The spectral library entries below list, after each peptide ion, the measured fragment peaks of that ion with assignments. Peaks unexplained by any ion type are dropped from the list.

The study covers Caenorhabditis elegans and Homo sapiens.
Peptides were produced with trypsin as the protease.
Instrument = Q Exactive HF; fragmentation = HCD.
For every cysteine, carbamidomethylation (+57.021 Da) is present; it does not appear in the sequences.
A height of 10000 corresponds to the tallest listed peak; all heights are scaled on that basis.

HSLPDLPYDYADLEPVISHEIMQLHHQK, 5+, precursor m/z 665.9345
-----
[229.118, 1182] [internal DL];
[233.128, 2578] [internal PY-CO];
[243.133, 905] [internal LE];
[251.102, 4172] [internal YD-CO];
[258.144, 807] [y2-NH3];
[261.122, 959] [internal PY];
[279.097, 2505] [internal YD];
[300.156, 911] [internal ADL];
[326.171, 1010] [internal LPD];
[338.182, 3022] [b3];
[350.134, 2074] [internal DYA];
[376.150, 6108] [internal PYD];
[412.230, 2903] [y3];
[532.249, 1365] [b5-H2O];
[549.289, 1660] [y4];
[550.262, 6909] [b5];
[566.303, 1906] [y14+++];
[635.351, 2292] [a6];
[645.335, 3694] [b6-H2O];
[662.379, 829] [y5];
[663.347, 10000] [b6];
[694.349, 2013] [y11++];
[725.278, 2048] [internal PYDYAD];
[750.889, 2910] [y12++];
[839.945, 882] [y14-H2O++];
[840.440, 1755] [y14-NH3++];
[848.952, 8887] [y14++];
[913.476, 1109] [y15++];
[921.472, 1205] [y7];
[1027.525, 1166] [y17++];
[1034.553, 1160] [y8];
[1038.489, 1733] [b9];
[1163.595, 1139] [y9];
[1300.663, 943] [y10];
[1387.683, 1632] [y11]
-----
Confidence: 0.99

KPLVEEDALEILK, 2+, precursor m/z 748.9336
-----
[129.102, 10000] [y1-H2O];
[130.086, 5839] [y1-NH3];
[147.113, 9000] [y1];
[226.155, 2459] [b2];
[260.197, 4860] [y2];
[321.229, 1599] [b3-H2O];
[739.926, 1561] [p-H2O++];
[1059.556, 2122] [y9];
[1124.585, 4467] [b10];
[1237.665, 1882] [b11]
-----
Confidence: 0.99